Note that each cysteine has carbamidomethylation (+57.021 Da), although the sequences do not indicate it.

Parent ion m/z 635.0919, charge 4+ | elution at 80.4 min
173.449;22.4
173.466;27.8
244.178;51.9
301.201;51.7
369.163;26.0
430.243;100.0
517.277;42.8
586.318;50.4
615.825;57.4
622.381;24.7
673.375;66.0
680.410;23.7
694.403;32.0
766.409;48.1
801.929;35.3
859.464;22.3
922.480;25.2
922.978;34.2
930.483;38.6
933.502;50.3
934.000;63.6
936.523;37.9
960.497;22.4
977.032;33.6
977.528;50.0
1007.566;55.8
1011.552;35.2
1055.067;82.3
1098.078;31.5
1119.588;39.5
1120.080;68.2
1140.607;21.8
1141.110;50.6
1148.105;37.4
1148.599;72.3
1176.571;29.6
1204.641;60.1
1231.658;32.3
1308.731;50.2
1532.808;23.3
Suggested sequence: LETGAPRPPATVTNAVSWRSEGIK
Assignment confidence: 90%
Other possibilities: none close
Modifications: none; Formula: C111H181N33O35; Explained intensity: 74%; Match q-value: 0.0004; Protein: AP-1 complex subunit mu-1 (Ap1m1, P35585); Organism: Mus musculus; Neutral mass: 2536.338 Da
Matched peaks:
430.243: z4
1055.067: c20^2+
1148.599: c22^2+ M+1
1120.080: c21^2+ M+1
673.375: z6
934.000: c18^2+ M+1
1204.641: c23^2+
615.825: z11^2+
1007.566: c10
244.178: z2
301.201: z3
586.318: c6
933.502: c18^2+
1308.731: c13
977.528: z18^2+ M+1
766.409: z14^2+
517.277: z5
1119.588: c21^2+
936.523: c9
1148.105: c22^2+
801.929: z15^2+
1011.552: c19^2+
977.032: z18^2+
1532.808: z14+H
859.464: z7

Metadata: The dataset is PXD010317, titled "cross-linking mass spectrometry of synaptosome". The sample was obtained from Mus musculus. The sample: run type: fraction series; strain: C57BL/6; material: cerebellum; extract: synaptosome fraction; treatment: DSSO cross-linking; fraction: SCX fraction 17. Proteins were cut into peptides with trypsin. MS2 spectra: ETD, acquired on LTQ Orbitrap Elite.